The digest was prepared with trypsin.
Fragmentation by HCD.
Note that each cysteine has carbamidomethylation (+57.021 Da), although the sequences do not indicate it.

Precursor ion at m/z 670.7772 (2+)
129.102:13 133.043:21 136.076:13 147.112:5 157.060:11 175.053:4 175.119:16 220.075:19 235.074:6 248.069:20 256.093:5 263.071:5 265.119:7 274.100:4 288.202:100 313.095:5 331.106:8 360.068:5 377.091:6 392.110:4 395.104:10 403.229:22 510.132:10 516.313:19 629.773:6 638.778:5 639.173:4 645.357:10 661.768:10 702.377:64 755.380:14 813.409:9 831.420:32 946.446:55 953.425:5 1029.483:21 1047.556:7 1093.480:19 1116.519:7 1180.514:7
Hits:
1. CSM(ox)DEGEIDLR 99%
PTMs: oxidation on M3; Theoretical neutral mass: 1339.5384 Da; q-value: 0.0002; Measured neutral mass: 1339.540 Da; Stretches of unproven order: none
Annotation:
175.119	y1
288.202	y2
403.229	y3
516.313	y4
645.357	y5
702.377	y6
831.420	y7
946.446	y8
1093.480	y9
1180.514	y10
248.069	b2
395.104	b3
510.132	b4
639.173	b5
813.409	y7-18
1029.483	y9-64
1116.519	y10-64
331.106	b3-64
377.091	b3-18
133.043	a1
220.075	a2
638.778	parent-64^2+
661.768	parent-18^2+
235.074	SM(ox) internal
263.071	M(ox)D internal
392.110	M(ox)DE internal